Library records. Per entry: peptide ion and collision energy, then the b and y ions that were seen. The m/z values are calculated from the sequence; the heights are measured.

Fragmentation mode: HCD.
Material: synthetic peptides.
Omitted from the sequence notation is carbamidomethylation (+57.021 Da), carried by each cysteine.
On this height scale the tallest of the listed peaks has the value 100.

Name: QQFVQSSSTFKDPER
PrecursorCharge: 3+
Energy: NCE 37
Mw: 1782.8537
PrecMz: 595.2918
mzs: [175.119,257.124,322.672,396.206,401.214,404.193,446.730,490.246,503.261,516.241,533.762,577.278,641.307,644.336,690.841,764.376,791.405,892.452,979.484,1066.516,1153.548,1281.607]
intensities: [18,4,2,3,100,2,1,3,1,14,3,8,5,13,2,1,12,7,8,7,10,2]
ann: ["y1+","b2+","y5++","y6++","y3+","b3+","y7++","y8++","b4+","y4+","y9++","y10++","y11++","y5+","y12++","y13++","y6+","y7+","y8+","y9+","y10+","y11+"]

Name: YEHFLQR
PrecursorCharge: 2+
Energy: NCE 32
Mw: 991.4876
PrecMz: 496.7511
mzs: [175.119,293.113,303.178,350.698,415.219,416.262,430.172,563.330,577.241,690.325,700.389,829.432]
intensities: [13,5,8,100,8,28,16,76,2,1,46,10]
ann: ["y1+","b2+","y2+","y5++","y6++","y3+","b3+","y4+","b4+","b5+","y5+","y6+"]

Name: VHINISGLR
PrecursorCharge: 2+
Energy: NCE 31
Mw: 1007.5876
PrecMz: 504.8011
mzs: [175.119,237.135,345.224,350.219,432.257,455.267,464.262,545.341,577.346,659.383,772.468,909.526]
intensities: [5,84,2,18,11,72,3,8,2,61,100,2]
ann: ["y1+","b2+","y3+","b3+","y4+","y8++","b4+","y5+","b5+","y6+","y7+","y8+"]

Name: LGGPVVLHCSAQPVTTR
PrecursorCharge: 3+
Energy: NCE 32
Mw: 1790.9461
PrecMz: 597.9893
mzs: [171.113,175.119,228.134,276.167,287.171,325.187,377.214,424.255,476.283,510.251,523.324,573.336,578.780,610.316,635.322,684.856,701.394,734.390,772.431,782.917,811.428,839.938,859.463,1019.494,1091.567,1156.553,1219.625,1269.637,1368.705]
intensities: [19,7,8,3,19,1,16,4,8,2,6,100,22,1,10,11,11,5,6,8,12,43,12,20,4,17,2,9,2]
ann: ["b2+","y1+","b3+","y2+","y5++","b4+","y3+","b5+","y4+","y9++","b6+","y5+","y10++","b12++","y11++","y12++","y6+","y13++","y7+","y14++","y15++","y16++","y8+","y9+","b11+","y10+","b12+","y11+","y12+"]

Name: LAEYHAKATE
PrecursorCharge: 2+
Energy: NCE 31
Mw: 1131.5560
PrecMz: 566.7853
mzs: [148.060,185.128,249.108,314.171,320.145,328.672,343.169,407.216,410.203,442.735,448.240,474.725,477.234,493.259,510.243,519.277,614.293,656.336,685.330,813.425,819.400,884.462,948.442,985.510,1019.479]
intensities: [39,99,63,57,7,12,8,6,35,6,44,49,7,30,100,59,31,71,21,19,58,20,47,7,28]
ann: ["y1+","b2+","y2+","b3+","y3+","y6++","b6++","b7++","y7++","b8++","y4+","y8++","b4+","b9++","y9++","y5+","b5+","y6+","b6+","b7+","y7+","b8+","y8+","b9+","y9+"]

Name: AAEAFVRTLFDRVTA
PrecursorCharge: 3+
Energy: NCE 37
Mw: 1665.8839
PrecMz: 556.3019
mzs: [143.081,191.103,272.124,343.161,446.272,539.804,553.803,561.299,589.338,662.872,698.391,708.367,745.399,762.912,789.425,798.431,821.452,846.447,922.499]
intensities: [43,8,15,2,25,11,7,8,21,56,97,20,2,100,2,31,5,1,13]
ann: ["b2+","y2+","b3+","b4+","y4+","y9++","b10++","y5+","y10++","y11++","y12++","y6+","b7+","y13++","b14++","y14++","y7+","b8+","y8+"]

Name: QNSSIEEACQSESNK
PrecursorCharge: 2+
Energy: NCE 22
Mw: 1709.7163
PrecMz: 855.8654
mzs: [147.113,243.109,261.156,330.141,348.188,417.173,477.230,530.257,564.262,647.783,659.299,691.299,692.321,734.815,788.342,791.836,852.352,859.379,923.389,1019.410,1052.431,1147.468,1181.474,1234.500,1294.558,1363.543,1381.590,1450.575,1468.622,1564.618,1582.665]
intensities: [9,26,11,12,33,8,13,14,33,4,11,5,18,7,11,5,58,11,58,7,57,5,100,4,20,9,19,4,29,3,2]
ann: ["y1+","b2+","y2+","b3+","y3+","b4+","y4+","b5+","y5+","y11++","b6+","y12++","y6+","y13++","b7+","y14++","y7+","b8+","y8+","b9+","y9+","b10+","y10+","b11+","y11+","b12+","y12+","b13+","y13+","b14+","y14+"]